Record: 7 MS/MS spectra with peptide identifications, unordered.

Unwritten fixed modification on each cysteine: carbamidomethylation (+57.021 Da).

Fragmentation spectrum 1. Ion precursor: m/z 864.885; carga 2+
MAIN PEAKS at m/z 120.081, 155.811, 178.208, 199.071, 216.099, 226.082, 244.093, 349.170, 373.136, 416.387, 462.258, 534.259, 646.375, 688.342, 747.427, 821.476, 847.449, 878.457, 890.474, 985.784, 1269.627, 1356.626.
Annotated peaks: {"y3": 349.170, "y4": 462.258, "y6": 646.375, "y7": 747.427, "y8": 878.457, "y11": 1269.627, "y12": 1356.626, "b2": 244.093, "b3": 373.136, "b2-H2O": 226.082, "a2": 216.099, "immonium F": 120.081}
Peptide: NEESDFEMTALLSDK (prob. 0.99)
Modified residues: none
Molecular formula: C72H113N17O30S
Protein: GRIP and coiled-coil domain-containing protein 2-like isoform X1 (LOC113492738, A0A7E5VCZ7)
Species: Trichoplusia ni
Residues whose order the peaks leave open: N1-E2, D5-E7, A10-L11, S13-K15

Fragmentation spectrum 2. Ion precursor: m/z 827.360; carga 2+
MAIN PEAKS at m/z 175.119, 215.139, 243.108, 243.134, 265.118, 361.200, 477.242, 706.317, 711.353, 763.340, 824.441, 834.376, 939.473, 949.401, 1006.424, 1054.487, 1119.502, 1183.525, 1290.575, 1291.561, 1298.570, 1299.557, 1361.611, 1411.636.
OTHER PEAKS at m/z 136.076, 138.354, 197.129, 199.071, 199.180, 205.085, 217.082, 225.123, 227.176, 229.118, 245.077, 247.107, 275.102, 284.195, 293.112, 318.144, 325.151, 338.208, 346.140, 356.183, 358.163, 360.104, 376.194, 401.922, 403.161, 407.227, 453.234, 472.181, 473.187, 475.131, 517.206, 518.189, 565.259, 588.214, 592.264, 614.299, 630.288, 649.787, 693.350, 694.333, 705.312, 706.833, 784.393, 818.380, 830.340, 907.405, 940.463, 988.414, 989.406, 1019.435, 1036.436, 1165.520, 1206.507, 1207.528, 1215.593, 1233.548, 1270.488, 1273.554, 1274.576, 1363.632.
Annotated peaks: {"y1": 175.119, "y2": 361.200, "y5": 706.317, "y6": 763.340, "y7": 834.376, "y8": 949.401, "y9": 1006.424, "y10": 1119.502, "y11": 1233.548, "y12": 1290.575, "y13": 1361.611, "b2": 293.112, "y9-H2O": 988.414, "y9-NH3": 989.406, "y12-NH3": 1273.554, "b2-H2O": 275.102, "b3-H2O": 346.140, "b4-H2O": 403.161, "b5-H2O": 517.206, "b5-NH3": 518.189, "b6-H2O": 630.288, "a2": 265.118, "internal-SE-H2O": 199.071, "internal-SE": 217.082, "internal-AGN": 243.108, "immonium Y": 136.076}
Peptide: EYAGNLGDAGSEEWR (prob. 0.99)
Modified residues: none
Molecular formula: C70H100N20O27
Residues whose order the peaks leave open: E1-Y2, S11-E13

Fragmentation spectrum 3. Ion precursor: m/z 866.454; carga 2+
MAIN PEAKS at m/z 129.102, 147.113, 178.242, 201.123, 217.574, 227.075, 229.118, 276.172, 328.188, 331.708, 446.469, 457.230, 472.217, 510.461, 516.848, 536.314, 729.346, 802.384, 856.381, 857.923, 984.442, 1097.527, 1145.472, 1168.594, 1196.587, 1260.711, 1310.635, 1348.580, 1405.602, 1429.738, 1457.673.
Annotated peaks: {"y1": 147.113, "y4": 536.314, "y11": 1260.711, "b4": 472.217, "b8": 856.381, "b9": 984.442, "b10": 1097.527, "b11": 1196.587, "b12": 1310.635, "b13++": 729.346, "y1-H2O": 129.102, "a11": 1168.594, "internal-FK": 276.172}
Peptide: (+42.01)-ASRDPATDQLVNFKK (prob. 0.99)
Modified residues: acetylation on the N-terminus
Molecular formula: C75H122N22O25
Protein: Catalase (LOC113495760, A0A7E5VQN8)
Species: Trichoplusia ni
Residues whose order the peaks leave open: A1-D4, P5-D8

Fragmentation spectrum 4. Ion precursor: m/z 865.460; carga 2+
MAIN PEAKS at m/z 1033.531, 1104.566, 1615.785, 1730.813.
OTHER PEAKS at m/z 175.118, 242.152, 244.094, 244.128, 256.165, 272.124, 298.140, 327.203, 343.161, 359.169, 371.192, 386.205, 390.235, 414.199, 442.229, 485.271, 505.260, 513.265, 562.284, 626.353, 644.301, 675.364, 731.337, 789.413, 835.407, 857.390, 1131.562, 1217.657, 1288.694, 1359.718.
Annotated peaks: {"y4": 390.235, "y5": 505.260, "y6": 562.284, "y7": 675.364, "y8": 789.413, "y10": 1033.531, "y11": 1104.566, "y12": 1217.657, "y13": 1288.694, "y14": 1359.718, "b3": 272.124, "b4": 371.192, "b5": 442.229, "b6": 513.265, "b7": 626.353, "a3": 244.128, "a6": 485.271, "internal-VAA": 242.152, "internal-GVV": 256.165, "internal-GVVA": 327.203, "internal-PFN": 359.169, "internal-PFNIGD": 644.301}
Peptide: DGVVAALAPFNIGDSVGK (prob. 0.99)
Modified residues: none
Molecular formula: C77H124N20O25
Protein: Methylcrotonoyl-CoA carboxylase subunit alpha, mitochondrial (LOC113492707, A0A7E5VCU2)
Species: Trichoplusia ni
Residues whose order the peaks leave open: D1-V3, P9-F10, S15-K18

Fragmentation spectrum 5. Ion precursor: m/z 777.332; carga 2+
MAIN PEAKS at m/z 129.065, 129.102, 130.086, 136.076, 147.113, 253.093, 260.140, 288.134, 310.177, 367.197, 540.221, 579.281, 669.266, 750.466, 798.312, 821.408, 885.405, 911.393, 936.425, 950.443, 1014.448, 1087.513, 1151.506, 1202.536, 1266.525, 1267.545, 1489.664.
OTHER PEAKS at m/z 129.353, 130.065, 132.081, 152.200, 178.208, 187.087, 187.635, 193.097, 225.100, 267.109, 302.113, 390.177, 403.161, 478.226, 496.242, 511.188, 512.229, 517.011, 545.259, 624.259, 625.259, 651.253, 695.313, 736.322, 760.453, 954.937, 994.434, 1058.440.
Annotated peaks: {"y1": 147.113, "y2": 310.177, "y3": 367.197, "y4": 496.242, "y7": 885.405, "y8": 1014.448, "y9": 1151.506, "y10": 1266.525, "b2": 288.134, "b3": 403.161, "b4": 540.221, "b5": 669.266, "b6": 798.312, "b7": 911.393, "b8": 1058.440, "y1-H2O": 129.102, "y1-NH3": 130.086, "y4-H2O": 478.226, "y5-CH4SO": 579.281, "y5-H2O": 625.259, "y7-CH4SO": 821.408, "y8-CH4SO": 950.443, "y9-CH4SO": 1087.513, "y10-CH4SO": 1202.536, "b5-H2O": 651.253, "b8-CH4SO": 994.434, "a2": 260.140, "a4": 512.229, "internal-DH-CO": 225.100, "internal-DH": 253.093, "internal-HE": 267.109, "internal-WD": 302.113, "immonium Y": 136.076}
Peptide: TWDHEELM(+15.99)EGYK (prob. 0.99)
Modified residues: oxidation on M8
Molecular formula: C68H96N16O24S
Residues whose order the peaks leave open: T1-W2

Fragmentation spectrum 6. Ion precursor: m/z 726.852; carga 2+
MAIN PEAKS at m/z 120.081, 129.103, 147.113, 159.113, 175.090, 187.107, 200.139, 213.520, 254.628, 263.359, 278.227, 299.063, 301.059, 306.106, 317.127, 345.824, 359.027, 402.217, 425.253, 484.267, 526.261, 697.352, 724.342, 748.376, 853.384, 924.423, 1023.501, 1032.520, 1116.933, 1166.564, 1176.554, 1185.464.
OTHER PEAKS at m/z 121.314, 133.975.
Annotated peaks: {"y1": 147.113, "y6": 724.342, "y7": 853.384, "y8": 924.423, "y9": 1023.501, "b3": 317.127, "y1-H2O": 129.103, "a2": 175.090, "immonium F": 120.081}
Peptide: MANIVAEMNAFNK (prob. 0.99)
Modified residues: none
Molecular formula: C62H101N17O19S2
Protein: Small subunit processome component 20 homolog (LOC113494703, A0A7E5VKX4)
Species: Trichoplusia ni
Residues whose order the peaks leave open: M1-N3, M8-N12

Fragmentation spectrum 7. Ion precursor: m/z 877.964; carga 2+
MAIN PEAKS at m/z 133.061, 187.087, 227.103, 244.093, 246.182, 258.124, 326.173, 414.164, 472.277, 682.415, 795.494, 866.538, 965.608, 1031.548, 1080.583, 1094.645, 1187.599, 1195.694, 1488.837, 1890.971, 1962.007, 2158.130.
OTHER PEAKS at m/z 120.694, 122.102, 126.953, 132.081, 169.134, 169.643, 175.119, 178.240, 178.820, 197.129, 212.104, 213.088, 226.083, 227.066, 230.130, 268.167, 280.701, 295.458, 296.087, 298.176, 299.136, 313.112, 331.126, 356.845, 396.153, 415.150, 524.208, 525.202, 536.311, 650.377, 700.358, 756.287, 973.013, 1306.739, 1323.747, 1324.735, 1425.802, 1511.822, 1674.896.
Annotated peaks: {"y2": 246.182, "y4": 472.277, "y6": 682.415, "y7": 795.494, "y8": 866.538, "y9": 965.608, "y10": 1094.645, "y11": 1195.694, "y12": 1323.747, "y14": 1511.822, "b2": 244.093, "b3": 331.126, "y12-NH3": 1306.739, "b2-H2O": 226.083, "b2-NH3": 227.066, "b3-H2O": 313.112, "b4-H2O": 414.164, "b4-NH3": 415.150, "internal-PE": 227.103, "internal-PEV": 326.173, "internal-PLPEV": 536.311}
Peptide: DQSTQTEVALPLPEVK (prob. 0.99)
Modified residues: none
Molecular formula: C76H127N19O28
Protein: StAR-related lipid transfer protein 7, mitochondrial-like isoform X1 (LOC113505521, A0A7E5WTE0)
Species: Trichoplusia ni
Residues whose order the peaks leave open: D1-Q2, P11-L12, P13-E14, V15-K16

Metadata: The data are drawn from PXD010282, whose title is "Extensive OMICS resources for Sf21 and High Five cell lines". Organisms in this study: Spodoptera frugiperda and Trichoplusia ni. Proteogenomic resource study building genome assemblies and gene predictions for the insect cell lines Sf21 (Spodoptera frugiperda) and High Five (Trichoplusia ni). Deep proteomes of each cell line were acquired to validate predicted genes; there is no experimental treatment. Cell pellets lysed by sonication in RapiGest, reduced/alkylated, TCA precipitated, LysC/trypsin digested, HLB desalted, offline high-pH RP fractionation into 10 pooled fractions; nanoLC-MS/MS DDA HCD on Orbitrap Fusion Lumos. Digestion enzyme: trypsin. Fragment peaks have been charge-reduced to 1+ wherever their charge could be determined.